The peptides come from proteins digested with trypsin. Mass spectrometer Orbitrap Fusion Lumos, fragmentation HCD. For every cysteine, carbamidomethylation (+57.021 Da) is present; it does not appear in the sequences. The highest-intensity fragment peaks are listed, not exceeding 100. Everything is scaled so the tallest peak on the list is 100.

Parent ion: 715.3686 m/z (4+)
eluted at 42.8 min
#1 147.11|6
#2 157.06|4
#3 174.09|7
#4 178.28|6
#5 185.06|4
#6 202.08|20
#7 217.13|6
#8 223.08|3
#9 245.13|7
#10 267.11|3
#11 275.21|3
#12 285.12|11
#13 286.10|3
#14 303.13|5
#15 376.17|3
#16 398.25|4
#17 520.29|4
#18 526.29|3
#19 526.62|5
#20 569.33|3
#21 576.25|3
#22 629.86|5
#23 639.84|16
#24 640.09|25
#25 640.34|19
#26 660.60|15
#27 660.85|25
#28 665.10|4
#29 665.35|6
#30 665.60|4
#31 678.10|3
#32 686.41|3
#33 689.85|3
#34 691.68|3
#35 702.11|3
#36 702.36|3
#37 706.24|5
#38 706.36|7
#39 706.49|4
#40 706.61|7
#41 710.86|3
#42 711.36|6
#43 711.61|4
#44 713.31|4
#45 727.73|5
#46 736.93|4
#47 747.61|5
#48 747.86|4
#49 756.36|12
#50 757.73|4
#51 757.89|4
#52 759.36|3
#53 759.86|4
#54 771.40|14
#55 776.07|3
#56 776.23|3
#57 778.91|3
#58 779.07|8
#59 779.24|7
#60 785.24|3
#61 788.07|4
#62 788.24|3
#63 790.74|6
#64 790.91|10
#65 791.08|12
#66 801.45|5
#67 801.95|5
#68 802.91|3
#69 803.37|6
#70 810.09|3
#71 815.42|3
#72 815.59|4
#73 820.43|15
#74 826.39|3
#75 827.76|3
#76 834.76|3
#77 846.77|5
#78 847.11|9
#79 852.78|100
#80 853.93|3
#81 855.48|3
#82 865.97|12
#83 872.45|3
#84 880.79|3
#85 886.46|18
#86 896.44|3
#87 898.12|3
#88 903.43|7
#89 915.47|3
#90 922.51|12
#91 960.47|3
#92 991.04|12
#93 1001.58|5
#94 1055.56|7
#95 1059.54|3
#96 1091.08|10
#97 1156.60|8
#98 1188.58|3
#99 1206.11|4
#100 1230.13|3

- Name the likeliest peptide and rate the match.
  NSTPFMAEHLEETLSAVTNNRQLKK 99%

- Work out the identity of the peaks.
  147.11 (y1) | 174.09 (a2) | 185.06 (b2-NH3) | 202.08 (b2) | 217.13 (internal PF-CO) | 245.13 (internal PF) | 267.11 (internal EH) | 275.21 (y2) | 285.12 (b3-H2O) | 286.10 (b3-NH3) | 303.13 (b3) | 376.17 (internal PFM) | 398.25 (internal RQL) | 576.25 (internal PFMAE) | 629.86 (y11++) | 639.84 (y22++++) | 640.09 (y22++++ M+1) | 640.34 (y22++++ M+2) | 665.10 (y23++++) | 665.35 (y23++++ M+1) | 665.60 (y23++++ M+2) | 686.41 (y12++) | 710.86 (prec-H2O++++) | 713.31 (internal PFMAEH) | 727.73 (y19+++) | 736.93 (y13++) | 771.40 (y20+++) | 801.45 (y14++) | 801.95 (y14++ M+1) | 820.43 (y21+++) | 852.78 (y22+++) | 865.97 (y15++) | 886.46 (y23+++) | 915.47 (y24+++) | 922.51 (y16++) | 991.04 (y17++) | 1001.58 (y8) | 1055.56 (y18++) | 1091.08 (y19++) | 1156.60 (y20++) | 1230.13 (y21++)